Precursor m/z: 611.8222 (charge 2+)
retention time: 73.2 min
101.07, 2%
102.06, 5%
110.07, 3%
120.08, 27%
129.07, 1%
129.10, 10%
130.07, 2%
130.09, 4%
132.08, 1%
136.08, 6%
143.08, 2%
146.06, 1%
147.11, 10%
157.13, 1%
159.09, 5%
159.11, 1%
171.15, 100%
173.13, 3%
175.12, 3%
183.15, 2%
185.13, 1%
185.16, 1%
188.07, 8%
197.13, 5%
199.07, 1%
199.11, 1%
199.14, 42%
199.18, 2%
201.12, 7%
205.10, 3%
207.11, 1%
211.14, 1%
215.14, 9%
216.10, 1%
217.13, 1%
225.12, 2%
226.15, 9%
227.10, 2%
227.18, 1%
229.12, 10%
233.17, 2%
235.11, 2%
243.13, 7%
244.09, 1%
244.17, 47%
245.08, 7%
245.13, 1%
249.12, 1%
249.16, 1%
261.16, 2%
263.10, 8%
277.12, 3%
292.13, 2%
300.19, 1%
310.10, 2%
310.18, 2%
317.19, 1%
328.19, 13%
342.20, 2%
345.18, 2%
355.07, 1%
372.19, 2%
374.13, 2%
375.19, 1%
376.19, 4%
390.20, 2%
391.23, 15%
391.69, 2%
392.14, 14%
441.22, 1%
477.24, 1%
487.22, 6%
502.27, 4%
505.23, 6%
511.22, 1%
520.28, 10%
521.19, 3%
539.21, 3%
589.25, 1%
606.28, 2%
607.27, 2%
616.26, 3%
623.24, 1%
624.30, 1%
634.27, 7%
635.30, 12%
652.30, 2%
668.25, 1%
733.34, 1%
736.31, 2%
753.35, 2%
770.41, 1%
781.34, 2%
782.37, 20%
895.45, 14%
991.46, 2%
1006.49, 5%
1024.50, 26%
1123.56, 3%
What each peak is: 171.15 a2, 244.17 y2, 199.14 b2, 120.08 F immonium, 1024.50 y8, 782.37 y6, 391.23 y3, 392.14 int. FDE, 895.45 y7, 328.19 b3, 635.30 y5, 147.11 y1, 229.12 int. VE, 520.28 y4, 129.10 y1-H2O, 215.14 int. EL-CO, 226.15 y2-H2O, 263.10 int. FD, 201.12 int. VE-CO, 245.08 int. DE, 243.13 int. EL, 505.23 int. ELFD, 102.06 E immonium, 1006.49 y8-H2O, 502.27 y4-H2O, 130.09 y1-NH3, 376.19 int. LFD, 1123.56 y9, 539.21 int. FDEF, 277.12 int. EF, 342.20 int. VEL, 233.17 int. LF-CO, 235.11 int. FD-CO, 372.19 int. ELF-H2O, 261.16 int. LF, 225.12 int. EL-H2O, 390.20 int. ELF, 310.18 b3-H2O, 391.69 y6^2, 249.12 int. EF-CO, 217.13 int. FP-CO, 245.13 int. FP, 300.19 a3
Possible sequences: {"VVELFDEFPK": "very high, 99%"}
Molecular formula: C59H87N11O17
Precursor mass error: +1.4 ppm
Matched intensity: 80%
Backbone bonds with an ion: 9 of 9
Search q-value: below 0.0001
Source protein: Large ribosomal subunit protein uL10 (RpLP0, P19889)
Position in protein: 17-26
Taxon: Drosophila melanogaster

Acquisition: The sample was sourced from Drosophila melanogaster. Cleavage enzyme: trypsin. Measured on Q Exactive (HCD).